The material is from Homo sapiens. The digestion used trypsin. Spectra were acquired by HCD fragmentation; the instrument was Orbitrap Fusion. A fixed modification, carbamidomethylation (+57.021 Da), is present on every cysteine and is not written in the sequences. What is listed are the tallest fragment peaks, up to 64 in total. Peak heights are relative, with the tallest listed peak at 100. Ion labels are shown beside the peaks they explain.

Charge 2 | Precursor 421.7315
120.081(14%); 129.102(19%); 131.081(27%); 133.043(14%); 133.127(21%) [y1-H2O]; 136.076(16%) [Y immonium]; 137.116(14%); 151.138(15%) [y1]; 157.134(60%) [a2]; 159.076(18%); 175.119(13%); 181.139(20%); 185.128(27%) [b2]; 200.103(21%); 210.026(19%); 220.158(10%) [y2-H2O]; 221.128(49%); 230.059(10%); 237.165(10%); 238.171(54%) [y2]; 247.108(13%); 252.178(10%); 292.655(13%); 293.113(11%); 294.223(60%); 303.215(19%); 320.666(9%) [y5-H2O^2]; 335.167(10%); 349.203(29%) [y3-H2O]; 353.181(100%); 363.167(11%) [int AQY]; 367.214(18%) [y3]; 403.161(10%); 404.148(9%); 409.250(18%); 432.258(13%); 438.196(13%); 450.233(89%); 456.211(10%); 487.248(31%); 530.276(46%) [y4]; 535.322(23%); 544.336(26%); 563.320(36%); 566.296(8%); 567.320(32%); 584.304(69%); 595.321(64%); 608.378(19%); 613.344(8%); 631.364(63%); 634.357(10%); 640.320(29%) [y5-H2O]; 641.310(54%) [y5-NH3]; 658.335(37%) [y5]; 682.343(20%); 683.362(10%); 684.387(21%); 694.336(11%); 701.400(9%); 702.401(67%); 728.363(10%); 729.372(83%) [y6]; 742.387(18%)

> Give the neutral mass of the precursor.
The m/z less the proton mass (1.00728), all multiplied by 2, is 841.448 Da.

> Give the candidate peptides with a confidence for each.
LAQYESK[Label:2H(4)]
ID confidence: confident
Next best: none in contention

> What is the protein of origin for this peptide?
Elongation factor 1-beta (EEF1B2, P24534), residues 123 to 129.